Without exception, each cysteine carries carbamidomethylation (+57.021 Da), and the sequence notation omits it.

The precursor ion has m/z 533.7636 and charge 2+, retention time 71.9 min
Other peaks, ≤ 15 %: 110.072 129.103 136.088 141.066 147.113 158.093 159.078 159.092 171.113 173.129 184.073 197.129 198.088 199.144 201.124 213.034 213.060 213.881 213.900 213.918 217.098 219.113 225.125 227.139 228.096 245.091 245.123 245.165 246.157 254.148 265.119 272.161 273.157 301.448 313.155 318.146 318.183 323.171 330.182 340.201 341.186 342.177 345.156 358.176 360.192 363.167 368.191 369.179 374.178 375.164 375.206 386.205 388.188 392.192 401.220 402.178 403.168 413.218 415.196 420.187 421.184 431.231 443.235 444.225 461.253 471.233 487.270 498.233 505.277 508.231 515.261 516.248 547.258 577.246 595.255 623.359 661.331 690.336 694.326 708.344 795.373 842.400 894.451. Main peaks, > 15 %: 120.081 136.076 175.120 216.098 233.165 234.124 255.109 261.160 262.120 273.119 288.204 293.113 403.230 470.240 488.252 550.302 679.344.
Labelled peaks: imm F 120.081, imm Y 136.076, y1-NH3 158.093, y1 175.120, a2 197.129, b2 225.125, y2 288.204, a3 360.192, y3-NH3 386.205, b3 388.188, y3 403.230, y4 550.302, y5-H2O 661.331, y5 679.344, y6 842.400
Suggested sequence: (-17.03)-QLYEFDIR
Estimated confidence: 0.99
Calculated monoisotopic mass: 1065.5131 Da
Matched intensity: 34%
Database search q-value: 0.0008
Precursor neutral mass: 1065.513 Da
Order taken from the database: Q1-L2

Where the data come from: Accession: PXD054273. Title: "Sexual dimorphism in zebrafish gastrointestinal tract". Sample: Danio rerio. Sample conditions: material: gastrointestinal tract. The proteins underwent trypsin digestion. Mass spectrometer: Q Exactive HF. Fragmentation method: HCD.